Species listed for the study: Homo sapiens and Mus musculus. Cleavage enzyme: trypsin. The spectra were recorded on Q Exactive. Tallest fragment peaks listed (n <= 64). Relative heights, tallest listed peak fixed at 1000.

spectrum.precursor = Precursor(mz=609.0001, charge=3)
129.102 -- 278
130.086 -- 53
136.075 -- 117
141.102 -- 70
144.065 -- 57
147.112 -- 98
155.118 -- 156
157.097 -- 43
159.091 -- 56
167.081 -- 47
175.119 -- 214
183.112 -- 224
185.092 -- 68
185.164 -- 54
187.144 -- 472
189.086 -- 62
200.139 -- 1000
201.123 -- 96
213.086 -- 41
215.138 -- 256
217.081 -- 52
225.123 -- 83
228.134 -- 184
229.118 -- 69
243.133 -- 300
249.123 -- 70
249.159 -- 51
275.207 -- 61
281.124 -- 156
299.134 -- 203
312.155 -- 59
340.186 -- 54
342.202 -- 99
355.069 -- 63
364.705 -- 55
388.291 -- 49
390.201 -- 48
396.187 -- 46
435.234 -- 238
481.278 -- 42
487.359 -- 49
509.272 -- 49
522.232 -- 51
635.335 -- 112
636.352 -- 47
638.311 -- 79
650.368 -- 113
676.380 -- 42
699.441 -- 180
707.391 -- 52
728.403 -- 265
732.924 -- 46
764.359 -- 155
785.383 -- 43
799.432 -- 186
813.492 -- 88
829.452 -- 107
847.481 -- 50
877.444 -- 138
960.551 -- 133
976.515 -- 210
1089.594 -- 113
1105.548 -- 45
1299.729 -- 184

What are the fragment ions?
y1-H2O+ 129.102 | y1-NH3+ 130.086 | y1+ 147.112 | a2+ 200.139 | b2+ 228.134 | y2+ 275.207 | int. PSN-H2O 281.124 | int. PSN 299.134 | int. PDV 312.155 | int. PLE 340.186 | y3+ 388.291 | int. LEF 390.201 | int. PSNP 396.187 | y4+ 487.359 | int. PSNPL 509.272 | int. PSNPLE 638.311 | y11++ 650.368 | y6+ 699.441 | y12++ 707.391 | y14++ 799.432 | y8+ 960.551 | y9+ 1089.594 | y11+ 1299.729

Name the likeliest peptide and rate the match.
1. NLPSNPLEFNPDVLKK (confident)
Probably co-isolated: IEVIEIMTDR (2+), giving y1+ 175.119 | b2+ 243.133 | b3+ 342.202 | y4+ 522.232 | y6+ 764.359 | y7+ 877.444 | y8+ 976.515 | y9+ 1105.548